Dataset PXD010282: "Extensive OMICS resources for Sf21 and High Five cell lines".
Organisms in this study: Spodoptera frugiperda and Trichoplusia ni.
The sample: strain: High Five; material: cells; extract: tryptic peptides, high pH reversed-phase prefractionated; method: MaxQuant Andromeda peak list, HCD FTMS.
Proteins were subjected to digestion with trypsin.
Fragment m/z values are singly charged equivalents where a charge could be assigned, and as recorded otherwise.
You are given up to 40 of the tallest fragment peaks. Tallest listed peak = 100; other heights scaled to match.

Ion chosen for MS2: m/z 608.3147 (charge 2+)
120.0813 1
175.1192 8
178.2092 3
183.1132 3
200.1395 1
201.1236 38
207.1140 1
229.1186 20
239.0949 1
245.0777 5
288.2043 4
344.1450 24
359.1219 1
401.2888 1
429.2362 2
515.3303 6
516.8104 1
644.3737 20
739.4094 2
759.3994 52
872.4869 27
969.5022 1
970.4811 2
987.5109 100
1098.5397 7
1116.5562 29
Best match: VEDIDENLLR
ID confidence: very strong
Modified residues: none | Molecular formula: C51H86N14O20 | Precursor mass error: +0.5 ppm | Explained intensity: 96% | Bond coverage: 9 of 9 | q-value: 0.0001 | From protein: X-ray repair cross-complementing protein 6-like (LOC113494785, A0A7E5VL89) | Protein positions: 531-540 | Organism: Trichoplusia ni | Measured neutral mass: 1214.615 Da | Order not shown by the fragments: none
Fragment assignments: {"y1": 175.1192, "y2": 288.2043, "y3": 401.2888, "y4": 515.3303, "y5": 644.3737, "y6": 759.3994, "y7": 872.4869, "y8": 987.5109, "y9": 1116.5562, "b2": 229.1186, "b3": 344.1450, "y8-H2O": 969.5022, "y8-NH3": 970.4811, "y9-H2O": 1098.5397, "a2": 201.1236, "int ED": 245.0777, "int DEN": 359.1219}